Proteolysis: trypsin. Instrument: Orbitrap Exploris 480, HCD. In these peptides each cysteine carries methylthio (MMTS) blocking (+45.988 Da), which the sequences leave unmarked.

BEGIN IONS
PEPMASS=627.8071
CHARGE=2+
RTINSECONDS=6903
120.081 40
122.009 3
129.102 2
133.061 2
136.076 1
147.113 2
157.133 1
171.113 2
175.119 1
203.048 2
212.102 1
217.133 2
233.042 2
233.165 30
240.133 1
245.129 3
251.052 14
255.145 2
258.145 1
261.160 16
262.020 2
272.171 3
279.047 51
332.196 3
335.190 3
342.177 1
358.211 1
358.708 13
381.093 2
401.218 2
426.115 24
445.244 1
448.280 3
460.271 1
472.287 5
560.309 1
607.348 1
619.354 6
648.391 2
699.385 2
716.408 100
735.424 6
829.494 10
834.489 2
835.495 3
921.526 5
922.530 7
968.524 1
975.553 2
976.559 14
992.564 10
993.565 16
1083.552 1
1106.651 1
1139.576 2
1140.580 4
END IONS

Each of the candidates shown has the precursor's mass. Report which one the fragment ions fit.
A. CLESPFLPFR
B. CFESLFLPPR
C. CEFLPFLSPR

Answer: C

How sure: very high, 99%
Marked peaks: 716.408 is y6+ | 279.047 is b2+ | 120.081 is immonium F | 426.115 is b3+ | 976.559 is y8+ | 251.052 is a2+ | 358.708 is y6++ | 829.494 is y7+ | 619.354 is y5+ | 472.287 is y4+ | 245.129 is internal PF | 122.009 is a1+ | 272.171 is y2+ | 699.385 is y6-NH3+ | 217.133 is internal PF-CO | 255.145 is y2-NH3+ | 175.119 is y1+ | 445.244 is internal PFLS | 342.177 is y3-NH3+ | 358.211 is internal FLP
Probably co-isolated: FLASVSTVLTSK/2 at m/z 626.86, with 147.113 is y1+ | 261.160 is b2+ | 332.196 is b3+ | 335.190 is y3+ | 648.391 is y6+ | 735.424 is y7+ | 834.489 is y8+ | 921.526 is y9+ | 992.564 is y10+